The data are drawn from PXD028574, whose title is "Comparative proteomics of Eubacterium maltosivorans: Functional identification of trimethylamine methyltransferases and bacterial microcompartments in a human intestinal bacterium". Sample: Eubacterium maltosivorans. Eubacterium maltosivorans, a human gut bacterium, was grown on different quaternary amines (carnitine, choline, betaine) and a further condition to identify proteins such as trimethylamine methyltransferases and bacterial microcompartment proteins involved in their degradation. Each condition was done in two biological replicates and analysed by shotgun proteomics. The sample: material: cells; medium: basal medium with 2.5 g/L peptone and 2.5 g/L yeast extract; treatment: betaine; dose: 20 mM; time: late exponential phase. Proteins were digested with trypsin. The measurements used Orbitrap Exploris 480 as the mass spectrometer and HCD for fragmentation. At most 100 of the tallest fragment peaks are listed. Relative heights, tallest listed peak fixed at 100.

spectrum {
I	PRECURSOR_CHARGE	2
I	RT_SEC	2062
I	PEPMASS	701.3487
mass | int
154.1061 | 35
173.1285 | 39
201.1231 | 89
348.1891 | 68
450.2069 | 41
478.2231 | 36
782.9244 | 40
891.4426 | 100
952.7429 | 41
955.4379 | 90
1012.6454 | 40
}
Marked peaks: 955.4379 = y7 | 478.2231 = y7^2 | 201.1231 = b2 +TV | 348.1891 = b3 +F | 891.4426 = y7-CH4SO | 173.1285 = a2
Interpretation: TVFVPYEM(ox)LMR
Certainty: low, 45%
Could also be: TVFVPYEMLM(ox)R, low, 45%
From protein: LacI family transcriptional regulator (CPZ25_001705, A0A4V1GLK2) | Protein positions: 318-328